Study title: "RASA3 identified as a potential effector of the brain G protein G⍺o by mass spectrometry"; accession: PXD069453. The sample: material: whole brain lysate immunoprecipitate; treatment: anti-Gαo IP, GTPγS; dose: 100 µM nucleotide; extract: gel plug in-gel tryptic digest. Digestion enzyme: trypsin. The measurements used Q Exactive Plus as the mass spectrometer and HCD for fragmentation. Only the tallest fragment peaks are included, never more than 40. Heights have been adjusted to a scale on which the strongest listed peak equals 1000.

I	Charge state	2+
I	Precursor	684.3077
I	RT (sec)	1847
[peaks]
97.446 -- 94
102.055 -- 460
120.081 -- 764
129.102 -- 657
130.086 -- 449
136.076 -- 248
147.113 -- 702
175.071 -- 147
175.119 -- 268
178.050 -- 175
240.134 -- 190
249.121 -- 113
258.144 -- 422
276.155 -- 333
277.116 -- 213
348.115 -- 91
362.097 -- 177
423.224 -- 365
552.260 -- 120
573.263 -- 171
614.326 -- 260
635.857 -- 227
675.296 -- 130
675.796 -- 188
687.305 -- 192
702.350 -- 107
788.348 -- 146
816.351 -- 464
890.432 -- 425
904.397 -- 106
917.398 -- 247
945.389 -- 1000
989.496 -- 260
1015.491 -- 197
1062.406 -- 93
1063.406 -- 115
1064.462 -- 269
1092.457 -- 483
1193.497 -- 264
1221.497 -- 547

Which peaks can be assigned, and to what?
{"147.113": "y1", "276.155": "y2", "423.224": "y3", "552.260": "y4", "573.263": "b5", "687.305": "b6", "816.351": "b7", "945.389": "b8", "1092.457": "b9", "1221.497": "b10", "129.102": "y1-H2O", "130.086": "y1-NH3", "258.144": "y2-H2O", "1193.497": "y10-H2O", "788.348": "a7", "917.398": "a8", "1064.462": "a9", "675.296": "precursor-H2O^2+", "675.796": "precursor-NH3^2+", "249.121": "int(EF-CO)", "277.116": "int(EF)", "102.055": "imm(E)", "120.081": "imm(F)"}

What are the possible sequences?
RGETENEEFEK (99%)

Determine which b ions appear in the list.
b5, b6, b7, b8, b9 and b10.

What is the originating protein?
Caldesmon 1 (Cald1, E9QA15), residues 519 to 529.

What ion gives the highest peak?
m/z 945.389 corresponds to b8, i.e. the first 8 residues (RGETENEE), charge 1+.